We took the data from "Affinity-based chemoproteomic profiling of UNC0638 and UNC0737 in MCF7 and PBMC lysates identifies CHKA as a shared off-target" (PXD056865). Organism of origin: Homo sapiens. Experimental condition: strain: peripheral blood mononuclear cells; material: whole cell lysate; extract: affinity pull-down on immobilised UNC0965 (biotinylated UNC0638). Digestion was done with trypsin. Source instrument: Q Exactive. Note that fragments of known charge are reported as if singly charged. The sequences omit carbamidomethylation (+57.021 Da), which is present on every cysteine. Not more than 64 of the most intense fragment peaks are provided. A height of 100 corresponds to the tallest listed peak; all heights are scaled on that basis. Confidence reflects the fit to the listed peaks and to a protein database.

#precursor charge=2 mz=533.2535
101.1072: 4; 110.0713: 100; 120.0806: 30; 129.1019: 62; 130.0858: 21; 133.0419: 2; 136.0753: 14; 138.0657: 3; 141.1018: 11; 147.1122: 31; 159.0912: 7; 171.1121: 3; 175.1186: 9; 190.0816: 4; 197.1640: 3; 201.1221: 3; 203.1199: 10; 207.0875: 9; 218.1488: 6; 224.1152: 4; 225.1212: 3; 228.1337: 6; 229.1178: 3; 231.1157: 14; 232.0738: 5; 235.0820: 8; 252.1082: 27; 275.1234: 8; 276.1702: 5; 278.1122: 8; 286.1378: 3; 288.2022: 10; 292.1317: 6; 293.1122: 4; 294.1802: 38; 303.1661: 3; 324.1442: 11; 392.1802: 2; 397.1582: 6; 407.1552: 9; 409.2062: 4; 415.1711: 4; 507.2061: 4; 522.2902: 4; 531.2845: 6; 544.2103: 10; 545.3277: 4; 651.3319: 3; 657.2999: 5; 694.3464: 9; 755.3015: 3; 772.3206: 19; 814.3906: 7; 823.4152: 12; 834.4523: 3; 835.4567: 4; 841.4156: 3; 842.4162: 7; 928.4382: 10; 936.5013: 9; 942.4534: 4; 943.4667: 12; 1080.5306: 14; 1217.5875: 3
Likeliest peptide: HNYELDFK [high]
Chemical formula: C49H68N12O15
Calculated mass: 1064.4927 Da
Error: -0.2 ppm
Explained intensity: 66%
Backbone bonds with an ion: 7 of 7
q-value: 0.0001
Precursor neutral mass: 1064.492 Da
Residues whose order the peaks leave open: none
Peak identities: 101.1072 (imm K) | 110.0713 (imm H) | 120.0806 (imm F) | 129.1019 (y1-H2O) | 130.0858 (y1-NH3) | 136.0753 (imm Y) | 147.1122 (y1) | 201.1221 (LD-CO internal) | 224.1152 (a2) | 229.1178 (LD internal) | 235.0820 (b2-NH3) | 252.1082 (b2) | 276.1702 (y2-H2O) | 278.1122 (NY internal) | 293.1122 (YE internal) | 294.1802 (y2) | 392.1802 (y3-NH3) | 397.1582 (b3-H2O) | 407.1552 (NYE internal) | 409.2062 (y3) | 415.1711 (b3) | 522.2902 (y4) | 544.2103 (b4) | 651.3319 (y5) | 657.2999 (b5) | 755.3015 (b6-NH3) | 772.3206 (b6) | 814.3906 (y6) | 928.4382 (y7)